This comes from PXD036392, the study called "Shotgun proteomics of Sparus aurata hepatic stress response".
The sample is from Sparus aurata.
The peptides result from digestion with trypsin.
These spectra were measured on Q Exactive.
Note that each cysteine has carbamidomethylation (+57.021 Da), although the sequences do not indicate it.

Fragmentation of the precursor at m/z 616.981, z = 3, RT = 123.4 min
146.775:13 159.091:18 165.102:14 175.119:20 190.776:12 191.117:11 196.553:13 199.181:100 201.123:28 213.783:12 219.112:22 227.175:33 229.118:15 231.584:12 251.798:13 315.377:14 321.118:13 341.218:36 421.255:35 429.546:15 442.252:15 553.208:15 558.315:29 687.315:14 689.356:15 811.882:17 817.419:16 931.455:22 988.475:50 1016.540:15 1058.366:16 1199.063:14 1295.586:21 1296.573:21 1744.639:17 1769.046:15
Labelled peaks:
ion	m/z
y1	175.119
y3	421.255
y4	558.315
y5	689.356
y6	817.419
y7	931.455
y8	988.475
y10	1295.586
y13²⁺	811.882
b2	227.175
a2	199.181
int(LD-CO)	201.123
int(LD)	229.118
Sequence: LILDVFCGNQMHFVR (99%)
Elemental formula: C83H129N23O21S2
Share of listed intensity explained: 53%
Backbone bonds with an ion: 9 of 14
Protein: Glucose-6-phosphate 1-dehydrogenase (G6PD, A0A671XWC8)
Residues: 465-479
Species: Sparus aurata
Neutral mass: 1847.921 Da